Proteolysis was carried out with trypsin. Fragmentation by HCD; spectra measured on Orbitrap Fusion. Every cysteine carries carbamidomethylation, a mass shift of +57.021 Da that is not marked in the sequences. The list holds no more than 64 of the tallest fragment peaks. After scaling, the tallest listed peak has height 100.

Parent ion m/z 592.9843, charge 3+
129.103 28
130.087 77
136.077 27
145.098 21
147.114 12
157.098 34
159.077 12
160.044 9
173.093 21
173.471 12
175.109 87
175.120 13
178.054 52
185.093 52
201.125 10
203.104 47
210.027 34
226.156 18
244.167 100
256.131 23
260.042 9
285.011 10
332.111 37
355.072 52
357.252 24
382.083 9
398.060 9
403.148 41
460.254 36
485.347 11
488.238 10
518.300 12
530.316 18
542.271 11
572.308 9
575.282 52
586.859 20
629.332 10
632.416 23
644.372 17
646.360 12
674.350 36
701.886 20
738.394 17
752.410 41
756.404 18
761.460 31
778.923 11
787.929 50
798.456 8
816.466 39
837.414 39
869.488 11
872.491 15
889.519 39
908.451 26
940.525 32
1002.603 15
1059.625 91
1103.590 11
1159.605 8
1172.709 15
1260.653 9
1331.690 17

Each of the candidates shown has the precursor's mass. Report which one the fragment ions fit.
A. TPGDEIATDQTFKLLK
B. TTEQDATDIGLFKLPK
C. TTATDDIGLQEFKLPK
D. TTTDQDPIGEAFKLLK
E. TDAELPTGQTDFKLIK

Answer: C (TTATDDIGLQEFKLPK). Matched b and y ions: 2 for A, 7 for B, 17 for C, 3 for D and 1 for E.

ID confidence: almost certain, 99%
Fragment matches:
  147.114 y1
  244.167 y2
  357.252 y3
  485.347 y4
  632.416 y5
  761.460 y6
  889.519 y7
  1002.603 y8
  1059.625 y9
  530.316 y9^2
  1172.709 y10
  586.859 y10^2
  644.372 y11^2
  701.886 y12^2
  752.410 y13^2
  787.929 y14^2
  203.104 b2
  129.103 y1-H2O
  130.087 y1-NH3
  226.156 y2-H2O
  872.491 y7-NH3
  778.923 y14-H2O^2
  185.093 b2-H2O
  256.131 b3-H2O
  175.109 a2
  145.098 TA-CO internal
  173.093 TA internal
  332.111 TDD internal
  403.148 ATDD internal
  518.300 EFKL internal